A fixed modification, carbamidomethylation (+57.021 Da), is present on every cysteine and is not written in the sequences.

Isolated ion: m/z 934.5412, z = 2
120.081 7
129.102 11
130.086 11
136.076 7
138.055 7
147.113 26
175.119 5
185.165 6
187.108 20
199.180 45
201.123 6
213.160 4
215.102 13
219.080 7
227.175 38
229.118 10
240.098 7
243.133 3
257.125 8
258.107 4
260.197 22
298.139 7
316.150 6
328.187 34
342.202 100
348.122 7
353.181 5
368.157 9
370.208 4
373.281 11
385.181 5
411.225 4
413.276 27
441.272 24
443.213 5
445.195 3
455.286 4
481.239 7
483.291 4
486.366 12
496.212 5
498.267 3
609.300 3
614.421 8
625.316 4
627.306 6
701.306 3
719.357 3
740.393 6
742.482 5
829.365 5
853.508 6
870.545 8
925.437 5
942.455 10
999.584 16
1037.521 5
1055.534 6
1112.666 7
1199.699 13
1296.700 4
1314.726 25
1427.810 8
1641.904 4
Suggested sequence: ILDVIDSLEQQQLIIK
Estimated probability: 0.99
Close rivals: none in contention
Mods: none
Elemental formula: C84H146N20O27
Calculated monoisotopic mass: 1867.0666 Da
Precursor error: +0.7 ppm
Bond coverage: 14 of 15
Measured neutral mass: 1867.068 Da
Order not fixed by the main ion series: none
Fragment annotation: 342.202 (b3); 199.180 (a2); 227.175 (b2); 328.187 (int LDV); 413.276 (a4); 147.113 (y1); 1314.726 (y11); 441.272 (b4); 260.197 (y2); 187.108 (int DV-CO); 999.584 (y8); 1199.699 (y10); 215.102 (int DV); 486.366 (y4); 373.281 (y3); 130.086 (y1-NH3); 129.102 (y1-H2O); 229.118 (int LD); 257.125 (int QQ); 870.545 (y7); 1427.810 (y12); 614.421 (y5); 1112.666 (y9); 240.098 (int EQ-H2O); 298.139 (int IDS-H2O); 201.123 (int SL); 853.508 (y7-NH3); 316.150 (int IDS); 185.165 (int VI-CO); 742.482 (y6); 443.213 (int DVID); 385.181 (int QQQ); 213.160 (int VI); 1641.904 (y14); 483.291 (int QQLI); 258.107 (int EQ); 370.208 (int QQL); 498.267 (int QQQL); 243.133 (int LE); 445.195 (int DSLE)

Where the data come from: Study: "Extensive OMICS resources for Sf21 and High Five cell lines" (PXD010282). Species in the dataset: Spodoptera frugiperda and Trichoplusia ni. Conditions of this sample: strain: Sf21; material: cells; extract: tryptic peptides, high pH reversed-phase prefractionated; method: MaxQuant Andromeda peak list, HCD FTMS. Digested with trypsin. Multiply charged fragments may be listed at their singly charged m/z, since the data were charge-deconvoluted.